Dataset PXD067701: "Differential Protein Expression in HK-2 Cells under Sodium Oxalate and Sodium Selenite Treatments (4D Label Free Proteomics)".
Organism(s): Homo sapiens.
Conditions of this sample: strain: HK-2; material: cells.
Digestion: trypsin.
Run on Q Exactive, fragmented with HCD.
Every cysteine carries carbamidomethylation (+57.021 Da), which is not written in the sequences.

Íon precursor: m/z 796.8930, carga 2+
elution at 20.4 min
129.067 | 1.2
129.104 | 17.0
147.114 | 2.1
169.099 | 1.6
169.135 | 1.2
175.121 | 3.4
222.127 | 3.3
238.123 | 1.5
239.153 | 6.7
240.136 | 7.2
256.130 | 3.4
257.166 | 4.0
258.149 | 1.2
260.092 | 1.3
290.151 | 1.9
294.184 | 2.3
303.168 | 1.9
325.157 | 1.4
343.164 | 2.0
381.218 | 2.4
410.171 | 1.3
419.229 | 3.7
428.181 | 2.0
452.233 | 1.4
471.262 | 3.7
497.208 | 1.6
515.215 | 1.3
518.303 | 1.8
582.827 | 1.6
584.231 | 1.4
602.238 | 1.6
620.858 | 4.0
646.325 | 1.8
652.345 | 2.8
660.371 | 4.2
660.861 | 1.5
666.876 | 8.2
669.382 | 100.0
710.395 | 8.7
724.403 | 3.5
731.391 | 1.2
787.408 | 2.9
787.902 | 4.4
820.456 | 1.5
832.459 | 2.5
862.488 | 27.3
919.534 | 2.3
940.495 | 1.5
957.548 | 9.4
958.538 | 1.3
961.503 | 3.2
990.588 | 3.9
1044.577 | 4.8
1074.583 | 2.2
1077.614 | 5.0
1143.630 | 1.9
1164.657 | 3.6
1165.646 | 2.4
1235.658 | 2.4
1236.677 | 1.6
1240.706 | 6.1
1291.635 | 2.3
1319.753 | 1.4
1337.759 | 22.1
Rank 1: DSVGCLETAEEVKR (0.85); anything else (0.15)
Mods: only the fixed ones; Molecular formula: C64H109N19O26S; Intensity explained: 6%; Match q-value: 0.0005; Organism: Homo sapiens; Measured neutral mass: 1591.771 Da; Residues the ladder does not order: D1-V3, G4-C5, T8-A9, E10-K13
Peak identities:
- 175.121: y1
- 646.325: y11 2+
- 660.371: y5
- 832.459: y7
- 961.503: y8
- 1074.583: y9
- 1291.635: y11